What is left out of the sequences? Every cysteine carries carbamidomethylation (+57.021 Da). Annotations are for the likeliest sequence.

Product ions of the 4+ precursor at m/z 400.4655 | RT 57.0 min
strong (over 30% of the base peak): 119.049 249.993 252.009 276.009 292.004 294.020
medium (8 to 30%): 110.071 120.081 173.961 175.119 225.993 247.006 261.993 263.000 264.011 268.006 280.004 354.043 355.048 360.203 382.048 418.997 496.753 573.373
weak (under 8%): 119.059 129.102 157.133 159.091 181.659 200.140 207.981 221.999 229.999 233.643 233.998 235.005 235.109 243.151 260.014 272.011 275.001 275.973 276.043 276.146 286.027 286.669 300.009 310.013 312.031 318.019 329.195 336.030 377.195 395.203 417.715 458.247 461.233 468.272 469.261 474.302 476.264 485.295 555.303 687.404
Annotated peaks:
110.071 imm(H)
120.081 imm(F)
129.102 a2
175.119 y1
243.151 y4^2
276.146 b3-H2O
286.669 y5^2
360.203 y6^2
377.195 b4-H2O
395.203 b4
417.715 y7^2
461.233 y8^2
468.272 y4-NH3
476.264 b5-H2O
485.295 y4
496.753 y9^2
555.303 y5-NH3
Candidate: GVHTVIASDFSPGRR, probability 90%
Modified residues: none
Protein match: Possible dehydrogenase (Rv3726, O69693)
Protein positions: 188-202
Taxon: Mycobacterium tuberculosis

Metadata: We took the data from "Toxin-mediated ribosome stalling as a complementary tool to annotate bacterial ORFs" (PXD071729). Taxonomy: Mycobacterium tuberculosis H37Rv. Protease: trypsin. Data were collected on Orbitrap Eclipse.